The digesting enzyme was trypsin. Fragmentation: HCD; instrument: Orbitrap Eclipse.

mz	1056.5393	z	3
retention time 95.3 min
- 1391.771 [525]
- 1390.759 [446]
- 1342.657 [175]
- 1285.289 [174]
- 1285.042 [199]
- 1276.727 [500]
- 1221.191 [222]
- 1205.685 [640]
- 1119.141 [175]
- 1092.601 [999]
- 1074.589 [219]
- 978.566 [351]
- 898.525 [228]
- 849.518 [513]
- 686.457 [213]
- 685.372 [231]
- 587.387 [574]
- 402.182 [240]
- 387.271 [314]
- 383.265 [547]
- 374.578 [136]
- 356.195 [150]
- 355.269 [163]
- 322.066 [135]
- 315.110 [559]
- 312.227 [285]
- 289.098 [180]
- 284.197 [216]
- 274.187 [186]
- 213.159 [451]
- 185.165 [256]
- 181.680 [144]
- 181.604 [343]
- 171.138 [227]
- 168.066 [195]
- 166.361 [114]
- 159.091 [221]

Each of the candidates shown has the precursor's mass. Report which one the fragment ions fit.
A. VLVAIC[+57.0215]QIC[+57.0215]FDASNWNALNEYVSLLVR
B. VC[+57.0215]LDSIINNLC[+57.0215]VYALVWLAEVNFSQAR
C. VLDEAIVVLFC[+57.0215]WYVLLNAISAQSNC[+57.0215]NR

Option A. Totals of matched b and y ions: 13 for A, 0 for B and 1 for C.

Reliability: 0.99
Interpreted peaks: 274.187 y2, 387.271 y3, 587.387 y5, 686.457 y6, 849.518 y7, 978.566 y8, 1092.601 y9, 1205.685 y10, 1276.727 y11, 1390.759 y12, 213.159 b2, 312.227 b3, 383.265 b4, 1074.589 y9-H2O, 185.165 a2, 355.269 a4, 284.197 internal LVA, 289.098 internal C[+57.0215]Q, 402.182 internal IC[+57.0215]Q, 159.091 immonium W, 1391.771 y12 isotope